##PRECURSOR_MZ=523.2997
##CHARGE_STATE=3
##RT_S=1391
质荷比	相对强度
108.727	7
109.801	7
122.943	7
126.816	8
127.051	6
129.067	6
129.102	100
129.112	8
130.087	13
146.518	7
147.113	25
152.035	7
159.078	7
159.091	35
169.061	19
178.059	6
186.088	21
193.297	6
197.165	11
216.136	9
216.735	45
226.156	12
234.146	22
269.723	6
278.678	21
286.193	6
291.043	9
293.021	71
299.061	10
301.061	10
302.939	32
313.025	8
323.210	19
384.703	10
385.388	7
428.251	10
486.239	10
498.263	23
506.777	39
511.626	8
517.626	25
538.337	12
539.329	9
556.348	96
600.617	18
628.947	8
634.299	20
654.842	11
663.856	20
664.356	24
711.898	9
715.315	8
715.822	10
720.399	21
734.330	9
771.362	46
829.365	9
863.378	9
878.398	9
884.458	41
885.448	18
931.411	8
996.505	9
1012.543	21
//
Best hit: KIIRQEEDPPKSK
Probability correct: 0.90
Elemental formula: C68H118N20O22
Calculated monoisotopic mass: 1566.8730 Da
Precursor error: +2.7 ppm
Share of listed intensity explained: 42%
Bonds covered: 5 of 12
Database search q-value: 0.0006
Observed mass: 1566.877 Da
Peak identities:
y1-H2O	129.102
y5	556.348
b8 2+	506.777
prec-NH3 3+	517.626
y1	147.113
y11 2+ isotope	664.356
b8-NH3 2+	498.263
y2	234.146
y12 2+	720.399
y5 2+	278.678
b8	1012.543
y11 2+	663.856
int(PPK)	323.210
y1-NH3	130.087
y5-H2O	538.337
y2-H2O	216.136

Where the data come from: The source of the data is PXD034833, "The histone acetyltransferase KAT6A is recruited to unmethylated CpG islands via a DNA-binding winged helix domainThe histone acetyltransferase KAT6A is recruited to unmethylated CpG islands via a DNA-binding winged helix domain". The material is from Homo sapiens. Peptides were generated by digestion with trypsin. Data were collected with HCD fragmentation on Q Exactive HF.